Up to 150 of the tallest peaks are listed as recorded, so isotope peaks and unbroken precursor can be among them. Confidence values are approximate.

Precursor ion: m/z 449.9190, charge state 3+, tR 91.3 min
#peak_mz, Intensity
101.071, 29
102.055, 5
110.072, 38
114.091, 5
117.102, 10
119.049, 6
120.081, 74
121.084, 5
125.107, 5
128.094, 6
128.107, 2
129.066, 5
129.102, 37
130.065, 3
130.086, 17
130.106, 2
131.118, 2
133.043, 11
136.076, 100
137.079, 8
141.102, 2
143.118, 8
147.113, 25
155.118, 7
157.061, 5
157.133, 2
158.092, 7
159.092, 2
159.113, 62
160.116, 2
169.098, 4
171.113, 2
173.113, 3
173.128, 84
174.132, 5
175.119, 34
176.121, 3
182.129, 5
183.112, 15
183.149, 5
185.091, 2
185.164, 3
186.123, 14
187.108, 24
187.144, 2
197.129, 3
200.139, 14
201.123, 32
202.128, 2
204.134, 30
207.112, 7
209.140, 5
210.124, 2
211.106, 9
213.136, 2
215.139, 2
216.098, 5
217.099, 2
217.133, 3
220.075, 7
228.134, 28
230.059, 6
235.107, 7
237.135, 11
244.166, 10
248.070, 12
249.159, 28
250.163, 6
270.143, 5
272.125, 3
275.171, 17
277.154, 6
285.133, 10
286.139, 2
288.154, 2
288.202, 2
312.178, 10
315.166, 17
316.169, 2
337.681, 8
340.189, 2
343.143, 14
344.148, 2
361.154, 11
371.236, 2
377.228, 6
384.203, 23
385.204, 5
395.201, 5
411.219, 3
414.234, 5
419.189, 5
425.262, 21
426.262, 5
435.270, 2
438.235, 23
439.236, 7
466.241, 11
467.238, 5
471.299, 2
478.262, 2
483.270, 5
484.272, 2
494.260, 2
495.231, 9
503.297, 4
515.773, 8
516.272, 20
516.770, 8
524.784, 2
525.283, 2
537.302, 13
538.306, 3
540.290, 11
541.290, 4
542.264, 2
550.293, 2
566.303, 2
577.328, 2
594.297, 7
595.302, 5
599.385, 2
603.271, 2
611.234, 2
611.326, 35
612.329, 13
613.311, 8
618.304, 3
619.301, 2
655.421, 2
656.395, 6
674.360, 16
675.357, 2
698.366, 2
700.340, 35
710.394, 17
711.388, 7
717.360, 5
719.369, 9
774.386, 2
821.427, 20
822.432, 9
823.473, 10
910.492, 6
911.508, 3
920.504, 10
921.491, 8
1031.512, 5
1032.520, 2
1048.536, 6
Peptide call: LSVQVFHVYAGK
Estimated confidence: 0.99
Chemical formula: C64H98N16O16
Calculated monoisotopic mass: 1346.7347 Da
Neutral mass: 1346.735 Da
Order taken from the database: L1-S2
Annotation:
101.07: Imm-Q
110.07: Imm-H
120.08: Imm-F
121.08: Imm-F M+1
129.07: int. AG
129.10: y1-H2O
130.09: y1-NH3
130.11: y1-H2O M+1
136.08: Imm-Y
137.08: Imm-Y M+1
147.11: y1
173.13: a2
174.13: a2 M+1
183.11: b2-H2O
186.12: y2-H2O
187.11: y2-NH3
200.14: int. VQ-CO
201.12: b2
202.13: b2 M+1
204.13: y2
207.11: int. YA-CO
209.14: int. HV-CO
211.11: y4-NH3++
228.13: int. VQ
235.11: int. YA
237.14: int. HV
275.17: y3
285.13: int. FH
315.17: int. SVQ
316.17: int. SVQ M+1
337.68: y6++
384.20: int. VFH
385.20: int. VFH M+1
411.22: y7++
414.23: int. SVQV
438.24: y4
439.24: y4 M+1
483.27: int. VFHV
484.27: int. VFHV M+1
516.27: y9-NH3++
516.77: y9-NH3++ M+1
524.78: y9++
525.28: y9++ M+1
537.30: y5
538.31: y5 M+1
674.36: y6
675.36: y6 M+1
821.43: y7
822.43: y7 M+1
920.50: y8

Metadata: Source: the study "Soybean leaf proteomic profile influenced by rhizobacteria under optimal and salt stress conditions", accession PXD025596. Derived from Glycine max. Experimental condition: material: leaf; setting: growth chamber, vermiculite; time: 28 days after planting. Enzyme used for proteolysis: trypsin. Instrument | Q Exactive HF.